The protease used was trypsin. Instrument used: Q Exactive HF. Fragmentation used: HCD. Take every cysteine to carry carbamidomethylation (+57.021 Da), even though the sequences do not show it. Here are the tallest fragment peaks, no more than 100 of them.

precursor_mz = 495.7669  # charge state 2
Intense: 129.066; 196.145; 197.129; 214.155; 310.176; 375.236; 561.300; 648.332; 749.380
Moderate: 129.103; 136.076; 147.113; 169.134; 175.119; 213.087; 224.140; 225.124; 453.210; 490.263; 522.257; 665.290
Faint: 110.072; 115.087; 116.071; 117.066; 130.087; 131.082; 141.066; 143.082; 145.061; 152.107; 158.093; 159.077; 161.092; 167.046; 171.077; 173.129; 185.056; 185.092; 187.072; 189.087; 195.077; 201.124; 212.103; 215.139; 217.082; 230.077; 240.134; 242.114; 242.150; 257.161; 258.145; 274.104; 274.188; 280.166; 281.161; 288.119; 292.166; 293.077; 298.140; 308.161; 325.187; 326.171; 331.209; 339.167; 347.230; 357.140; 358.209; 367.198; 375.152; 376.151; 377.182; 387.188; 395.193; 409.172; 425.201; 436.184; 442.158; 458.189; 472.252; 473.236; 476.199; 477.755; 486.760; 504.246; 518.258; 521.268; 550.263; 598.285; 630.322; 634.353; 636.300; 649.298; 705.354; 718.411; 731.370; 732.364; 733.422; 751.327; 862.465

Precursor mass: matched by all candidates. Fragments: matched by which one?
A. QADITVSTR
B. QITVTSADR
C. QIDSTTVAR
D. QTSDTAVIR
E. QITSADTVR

E fits best.

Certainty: very strong, 99%
Interpreted peaks: 131.08 int SA-28, 141.07 int SA-18, 158.09 y1-17, 159.08 int SA, 161.09 int TS-28, 171.08 int TS-18, 173.13 int TV-28, 175.12 y1, 187.07 int AD, 189.09 int TS, 197.13 int IT-18, 201.12 int TV, 214.16 a2, 215.14 int IT, 217.08 int DT, 224.14 b2-18, 225.12 b2-17, 242.15 b2, 257.16 y2-17, 274.10 int SAD, 274.19 y2, 288.12 int ADT, 325.19 b3-18, 326.17 b3-17, 358.21 y3-17, 375.15 int TSAD, 375.24 y3, 387.19 int ADTV, 472.25 y4-18, 473.24 y4-17, 486.76 p-18^2+, 490.26 y4, 561.30 y5, 598.29 b6-18, 630.32 y6-18, 648.33 y6, 731.37 y7-18, 749.38 y7, 862.47 y8